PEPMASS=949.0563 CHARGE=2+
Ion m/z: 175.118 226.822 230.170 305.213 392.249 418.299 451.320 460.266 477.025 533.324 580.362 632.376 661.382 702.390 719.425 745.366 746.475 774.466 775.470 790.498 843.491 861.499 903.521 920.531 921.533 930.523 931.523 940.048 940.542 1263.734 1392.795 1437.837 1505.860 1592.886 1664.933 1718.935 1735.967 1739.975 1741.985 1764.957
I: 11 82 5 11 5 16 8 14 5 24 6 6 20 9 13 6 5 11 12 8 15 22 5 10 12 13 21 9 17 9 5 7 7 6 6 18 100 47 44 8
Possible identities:
#1 (tmtpro)-SIEK(tmtpro)ELEWVR: confident, 99%
Chemical formula: C74[13C]14H143N17[15N]4O24; Calculated mass: 1896.0966 Da; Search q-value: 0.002; Measured neutral mass: 1896.098 Da; Residues the ladder does not order: K4-E5, L6-E7, W8-V9
Explained peaks: {"y1+": 175.12, "intact tag": 305.21, "b1+": 392.25, "y3+": 460.27, "y7++": 632.38, "y5+": 702.39, "b7++": 719.43, "parent-H2O++": 940.05, "parent-NH3++": 940.54, "y7+": 1263.73, "y8+": 1392.80, "b7+": 1437.84, "y9+": 1505.86}

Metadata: Digestion was done with trypsin. Tandem mass spectra were obtained on Orbitrap Fusion Lumos.